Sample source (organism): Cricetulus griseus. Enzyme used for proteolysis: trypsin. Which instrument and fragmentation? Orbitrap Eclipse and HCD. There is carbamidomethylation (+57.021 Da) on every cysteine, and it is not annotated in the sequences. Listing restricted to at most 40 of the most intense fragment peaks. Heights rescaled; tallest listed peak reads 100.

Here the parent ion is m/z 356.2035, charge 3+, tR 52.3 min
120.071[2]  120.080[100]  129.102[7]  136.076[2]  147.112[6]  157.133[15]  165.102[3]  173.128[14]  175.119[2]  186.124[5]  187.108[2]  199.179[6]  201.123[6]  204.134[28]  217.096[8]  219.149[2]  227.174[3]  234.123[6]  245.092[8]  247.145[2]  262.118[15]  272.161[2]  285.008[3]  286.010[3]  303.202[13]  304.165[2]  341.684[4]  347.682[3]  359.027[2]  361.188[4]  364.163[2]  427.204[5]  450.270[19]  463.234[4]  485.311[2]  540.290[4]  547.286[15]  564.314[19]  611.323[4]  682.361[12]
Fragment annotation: 175.12 y1, 427.20 y3, 540.29 y4, 611.32 y5, 682.36 y6, 341.68 y6^2+, 272.16 b3, 157.13 a2
Proposed peptide: AISLAALHDR
Posterior probability: 0.90
Other candidates: n/a
Share of listed intensity explained: 13%; Order not fixed by the main ion series: A1-S3, H8-D9